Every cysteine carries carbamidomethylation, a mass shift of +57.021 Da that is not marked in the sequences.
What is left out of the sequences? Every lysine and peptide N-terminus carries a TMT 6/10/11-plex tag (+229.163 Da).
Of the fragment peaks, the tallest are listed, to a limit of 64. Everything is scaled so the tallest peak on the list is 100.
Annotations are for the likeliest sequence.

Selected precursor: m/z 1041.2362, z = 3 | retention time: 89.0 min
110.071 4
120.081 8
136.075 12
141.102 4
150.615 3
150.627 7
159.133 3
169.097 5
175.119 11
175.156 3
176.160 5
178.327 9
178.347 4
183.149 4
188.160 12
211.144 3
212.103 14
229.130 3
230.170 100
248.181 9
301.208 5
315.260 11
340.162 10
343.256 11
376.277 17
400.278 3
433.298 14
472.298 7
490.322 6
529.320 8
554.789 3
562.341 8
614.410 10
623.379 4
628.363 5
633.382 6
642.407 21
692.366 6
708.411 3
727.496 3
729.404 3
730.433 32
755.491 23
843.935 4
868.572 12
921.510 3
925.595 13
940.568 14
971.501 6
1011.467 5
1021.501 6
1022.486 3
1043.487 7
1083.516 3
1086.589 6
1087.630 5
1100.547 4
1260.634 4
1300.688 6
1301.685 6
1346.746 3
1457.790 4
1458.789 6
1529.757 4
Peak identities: 376.277 [y1 +K]; 433.298 [y2 +G]; 562.341 [y3 +E]; 633.382 [y4 +A]; 730.433 [y5 +P]; 940.568 [y7 +PL]; 1087.630 [y8 +F]; 343.256 [b1 +L]; 472.298 [b2 +E]; 529.320 [b3 +G]; 642.407 [b4 +L]; 755.491 [b5 +L]; 868.572 [b6 +L]; 925.595 [b7 +G]; 1346.746 [b11]; 315.260 [a1]; 614.410 [a4]; 727.496 [a5]; 340.162 [PNQ internal]; 120.081 [imm F]; 136.075 [imm Y]; 230.170 [intact tag]
Rank 1: LEGLLLGYGSNVSPNQYFPLPAEGK [near certain, 99%]
Modified residues: only the fixed ones; Chemical formula: C139[13C]8H227N31[15N]2O41; Calculated monoisotopic mass: 3120.6901 Da; Precursor error: -1.1 ppm; Explained intensity: 61%; Bond coverage: 15 of 24; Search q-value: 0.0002; Protein match: Target of Nesh-SH3 (ABI3BP, Q7Z7G0); Taxon: Homo sapiens; Observed mass: 3120.687 Da; Stretches of unproven order: Y8-N11, V12-Y17, P19-L20

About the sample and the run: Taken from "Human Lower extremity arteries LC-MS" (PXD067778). Sample: Homo sapiens. Conditions of this sample: material: lower extremity artery. Cleavage enzyme: trypsin. Spectra were acquired by HCD fragmentation; the instrument was TripleTOF 5600.